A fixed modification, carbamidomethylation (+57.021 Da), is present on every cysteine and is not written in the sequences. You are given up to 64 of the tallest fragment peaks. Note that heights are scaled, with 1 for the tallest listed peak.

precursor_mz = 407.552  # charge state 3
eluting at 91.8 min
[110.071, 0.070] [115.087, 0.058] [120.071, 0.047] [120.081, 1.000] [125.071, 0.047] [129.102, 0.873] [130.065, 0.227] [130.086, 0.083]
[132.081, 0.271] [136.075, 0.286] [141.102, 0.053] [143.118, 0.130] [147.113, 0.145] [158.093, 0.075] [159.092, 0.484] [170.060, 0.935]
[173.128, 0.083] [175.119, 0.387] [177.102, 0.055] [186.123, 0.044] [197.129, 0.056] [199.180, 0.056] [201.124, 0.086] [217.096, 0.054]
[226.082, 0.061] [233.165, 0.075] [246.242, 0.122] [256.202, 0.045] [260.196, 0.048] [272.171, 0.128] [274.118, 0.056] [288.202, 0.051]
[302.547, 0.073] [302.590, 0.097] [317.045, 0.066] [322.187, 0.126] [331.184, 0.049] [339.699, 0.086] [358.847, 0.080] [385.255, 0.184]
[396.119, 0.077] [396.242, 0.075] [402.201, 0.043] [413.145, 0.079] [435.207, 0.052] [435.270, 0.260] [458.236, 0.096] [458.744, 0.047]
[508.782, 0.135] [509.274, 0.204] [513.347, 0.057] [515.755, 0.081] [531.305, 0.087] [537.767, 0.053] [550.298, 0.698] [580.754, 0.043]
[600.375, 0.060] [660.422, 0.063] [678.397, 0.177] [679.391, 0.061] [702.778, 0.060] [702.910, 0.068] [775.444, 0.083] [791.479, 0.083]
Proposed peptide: WQDLKDLFR
Posterior probability: 99%
Modifications: none; Chemical formula: C57H85N15O15; Calculated mass: 1219.6350 Da; Bonds covered: 6 of 8; Protein match: RRM domain-containing protein (GEV33_007349, A0A8J6HJX2); Protein positions: 61-69; Observed mass: 1219.634 Da
Identified fragments: 120.081 immonium F, 158.093 y1-NH3, 159.092 immonium W, 175.119 y1, 322.187 y2, 331.184 y5-NH3(2+), 339.699 y5(2+), 396.242 y6(2+), 413.145 b3-NH3, 435.270 y3, 508.782 y8-H2O(2+), 509.274 y8-NH3(2+), 550.298 y4, 678.397 y5, 791.479 y6
Probable co-eluting peptide: FDWDFKPIR (3+), giving 288.202 y2, 385.255 y3, 513.347 y4, 660.422 y5, 775.444 y6

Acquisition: The sample was taken from Tenebrio molitor. Sample conditions: material: ovary; time: 1 days post-eclosion. Digest: trypsin. Fragmentation: HCD; instrument: Q Exactive HF.